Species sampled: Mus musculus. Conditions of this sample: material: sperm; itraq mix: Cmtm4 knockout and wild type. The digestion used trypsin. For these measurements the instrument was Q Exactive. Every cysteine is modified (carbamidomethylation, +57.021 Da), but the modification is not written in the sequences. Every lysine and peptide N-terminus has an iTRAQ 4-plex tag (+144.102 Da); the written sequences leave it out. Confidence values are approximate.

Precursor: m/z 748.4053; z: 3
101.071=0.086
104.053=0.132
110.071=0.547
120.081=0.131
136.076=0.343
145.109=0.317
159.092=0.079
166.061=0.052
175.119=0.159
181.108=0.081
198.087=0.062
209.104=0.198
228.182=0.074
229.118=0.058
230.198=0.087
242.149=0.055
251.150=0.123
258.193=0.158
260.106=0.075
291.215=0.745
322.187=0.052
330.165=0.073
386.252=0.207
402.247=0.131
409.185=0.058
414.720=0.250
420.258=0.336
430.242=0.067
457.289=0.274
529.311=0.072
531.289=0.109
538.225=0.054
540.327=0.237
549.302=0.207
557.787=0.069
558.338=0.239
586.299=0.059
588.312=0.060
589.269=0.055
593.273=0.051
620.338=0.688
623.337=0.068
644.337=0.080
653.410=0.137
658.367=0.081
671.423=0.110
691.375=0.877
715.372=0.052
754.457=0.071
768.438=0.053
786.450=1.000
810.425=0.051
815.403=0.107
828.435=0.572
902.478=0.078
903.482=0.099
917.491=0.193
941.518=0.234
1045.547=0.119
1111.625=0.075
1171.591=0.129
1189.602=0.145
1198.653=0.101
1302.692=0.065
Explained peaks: Imm-Q = 101.071; Imm-M = 104.053; Imm-H = 110.071; cleaved tag = 145.109; int(HA-CO) = 181.108; int(HA) = 209.104; int(LD) = 229.118; a1 = 230.198; int(IH) = 251.150; b1 = 258.193; int(MQ) = 260.106; y1 = 291.215; int(IHA) = 322.187; int(TLD) = 330.165; b2 = 386.252; y2-H2O = 402.247; int(HAAE) = 409.185; y6^2+ = 414.720; y2 = 420.258; b3 = 457.289; y3-H2O = 531.289; b4-H2O = 540.327; y3 = 549.302; b4 = 558.338; y4 = 620.338; b5-H2O = 653.410; b5 = 671.423; y5 = 691.375; b6-H2O = 768.438; b6 = 786.450; y6-H2O = 810.425; y6 = 828.435; b7 = 917.491; y7 = 941.518; b8 = 1045.547; y9 = 1111.625; b10-H2O = 1171.591; b10 = 1189.602; y10 = 1198.653; b11 = 1302.692
Top candidate: LQATLDMQSGIIHAAEEK - 99%
Elemental formula: C91[13C]6H163N25[15N]2O31S; Mass error: +3.1 ppm; Share of listed intensity explained: 82%; Backbone bonds with an ion: 17 of 17; Precursor neutral mass: 2242.194 Da